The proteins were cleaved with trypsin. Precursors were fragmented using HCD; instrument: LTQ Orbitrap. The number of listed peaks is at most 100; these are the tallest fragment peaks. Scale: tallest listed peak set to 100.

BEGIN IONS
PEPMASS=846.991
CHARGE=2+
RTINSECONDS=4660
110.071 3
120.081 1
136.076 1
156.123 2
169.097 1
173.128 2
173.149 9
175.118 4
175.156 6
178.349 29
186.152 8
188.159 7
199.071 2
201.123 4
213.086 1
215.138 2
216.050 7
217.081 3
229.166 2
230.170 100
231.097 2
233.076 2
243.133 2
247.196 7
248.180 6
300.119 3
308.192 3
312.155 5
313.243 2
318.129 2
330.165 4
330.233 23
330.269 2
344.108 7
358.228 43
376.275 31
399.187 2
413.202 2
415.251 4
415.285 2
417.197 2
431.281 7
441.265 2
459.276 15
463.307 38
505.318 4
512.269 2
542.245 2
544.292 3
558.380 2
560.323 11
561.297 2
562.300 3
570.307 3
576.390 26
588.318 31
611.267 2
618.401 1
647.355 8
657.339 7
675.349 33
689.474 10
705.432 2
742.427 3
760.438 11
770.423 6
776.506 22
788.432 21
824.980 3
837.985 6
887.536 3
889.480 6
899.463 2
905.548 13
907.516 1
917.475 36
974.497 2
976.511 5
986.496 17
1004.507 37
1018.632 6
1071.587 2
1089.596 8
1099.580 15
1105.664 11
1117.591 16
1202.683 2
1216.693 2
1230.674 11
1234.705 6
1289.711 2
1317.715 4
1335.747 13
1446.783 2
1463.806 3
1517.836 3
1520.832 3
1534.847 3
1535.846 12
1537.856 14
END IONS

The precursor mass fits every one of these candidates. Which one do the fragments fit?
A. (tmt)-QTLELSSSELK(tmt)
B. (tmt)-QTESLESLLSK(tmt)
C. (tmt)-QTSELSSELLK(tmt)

(B)
For the b and y ions, the match counts are 8 for A, 20 for B and 10 for C.

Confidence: 99%
Ions assigned: y1 at 376.275 | y2 at 463.307 | y3 at 576.390 | y4 at 689.474 | y5 at 776.506 | y6 at 905.548 | y7 at 1018.632 | y8 at 1105.664 | y9 at 1234.705 | y10 at 1335.747 | b1 at 358.228 | b2 at 459.276 | b3 at 588.318 | b4 at 675.349 | b5 at 788.432 | b6 at 917.475 | b7 at 1004.507 | b8 at 1117.591 | b9 at 1230.674 | b10 at 1317.715 | y3-H2O at 558.380 | y6-H2O at 887.536 | y9-H2O at 1216.693 | b2-H2O at 441.265 | b3-H2O at 570.307 | b4-H2O at 657.339 | b5-H2O at 770.423 | b6-H2O at 899.463 | b7-H2O at 986.496 | b8-H2O at 1099.580 | a1 at 330.233 | a2 at 431.281 | a3 at 560.323 | a4 at 647.355 | a5 at 760.438 | a6 at 889.480 | a7 at 976.511 | a8 at 1089.596 | a9 at 1202.683 | a10 at 1289.711 | p-H2O^2 at 837.985 | internal-SL-CO at 173.128 | internal-ES-H2O at 199.071 | internal-SL at 201.123 | internal-TE-H2O at 213.086 | internal-LE-CO at 215.138 | internal-ES at 217.081 | internal-TE at 231.097 | internal-LE at 243.133 | internal-TES-H2O at 300.119 | internal-ESL-H2O at 312.155 | internal-TES at 318.129 | internal-ESL at 330.165 | internal-SLES at 417.197 | cleaved tag at 230.170